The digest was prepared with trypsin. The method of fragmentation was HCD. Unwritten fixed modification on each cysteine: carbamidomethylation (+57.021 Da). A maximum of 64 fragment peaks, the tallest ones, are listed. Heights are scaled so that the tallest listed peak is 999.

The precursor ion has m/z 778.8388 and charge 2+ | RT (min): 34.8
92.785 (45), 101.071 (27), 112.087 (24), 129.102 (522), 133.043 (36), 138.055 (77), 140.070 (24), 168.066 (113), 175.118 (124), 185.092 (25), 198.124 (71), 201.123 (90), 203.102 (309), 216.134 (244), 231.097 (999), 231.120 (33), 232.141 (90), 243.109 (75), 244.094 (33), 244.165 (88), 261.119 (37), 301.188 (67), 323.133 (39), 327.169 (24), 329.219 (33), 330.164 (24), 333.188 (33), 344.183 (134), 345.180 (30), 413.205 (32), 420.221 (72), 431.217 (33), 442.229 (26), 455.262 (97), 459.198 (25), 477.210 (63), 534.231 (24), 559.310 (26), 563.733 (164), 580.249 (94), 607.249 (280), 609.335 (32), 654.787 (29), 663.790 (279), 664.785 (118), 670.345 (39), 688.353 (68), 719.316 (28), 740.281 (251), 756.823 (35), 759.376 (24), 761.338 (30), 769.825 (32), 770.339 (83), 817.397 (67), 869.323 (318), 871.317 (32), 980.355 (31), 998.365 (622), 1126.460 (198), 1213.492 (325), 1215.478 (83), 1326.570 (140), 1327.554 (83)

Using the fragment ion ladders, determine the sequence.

The precursor is at m/z 778.8388, its charge is 2+, and its neutral mass is 1555.663 Da.

y ions read from the C-terminal end; the starting point is water plus a proton (19.018):
y1 175.118: +156.100 = R
y2 232.141: +57.023 = G
y3 333.188: +101.047 = T
y4 420.221: +87.033 = S
y5 580.249: +160.028 = C(+57.02)
y6 740.281: +160.032 = C(+57.02)
y7 869.323: +129.042 = E
y8 998.365: +129.042 = E
y9 1126.460: +128.095 = K
y10 1213.492: +87.032 = S
y11 1326.570: +113.078 = L/I
Difference between MH+ and the last y ion: 230.10 = maybe E + T, or M + V; order not shown

b ions read from the N-terminal end; the starting point is a proton (1.007):
b2 231.097: +230.090 = maybe E + T, or M + V; order not shown
b3 344.183: +113.086 = L/I
b4 431.217: +87.034 = S
b5 559.310: +128.093 = K
b6 688.353: +129.043 = E
b7 817.397: +129.044 = E

These singly charged ions give only part of the sequence: (230.090 Da)LSKEECCSTGR. I and L are not distinguished.

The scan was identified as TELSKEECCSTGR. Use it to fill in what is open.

TE weighs 230.090, for the gap of 230.090.
The peptide's calculated mass is 1555.661 Da.

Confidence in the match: confident
Fragment matches: 112.09 = imm(R-NH3) | 133.04 = imm(C(cam)) | 175.12 = y1 | 198.12 = SK-H2O internal | 201.12 = LS internal | 203.10 = a2 | 216.13 = SK internal | 231.10 = b2 | 232.14 = y2 | 329.22 = LSK internal | 330.16 = ELS internal | 333.19 = y3 | 344.18 = b3 | 413.21 = b4-H2O | 420.22 = y4 | 431.22 = b4 | 559.31 = b5 | 563.73 = y9++ | 580.25 = y5 | 607.25 = y10++ | 654.79 = y11-H2O++ | 663.79 = y11++ | 670.35 = b6-H2O | 688.35 = b6 | 719.32 = y12-H2O++ | 740.28 = y6 | 769.83 = p-H2O++ | 817.40 = b7 | 869.32 = y7 | 980.36 = y8-H2O | 998.37 = y8 | 1126.46 = y9 | 1213.49 = y10 | 1326.57 = y11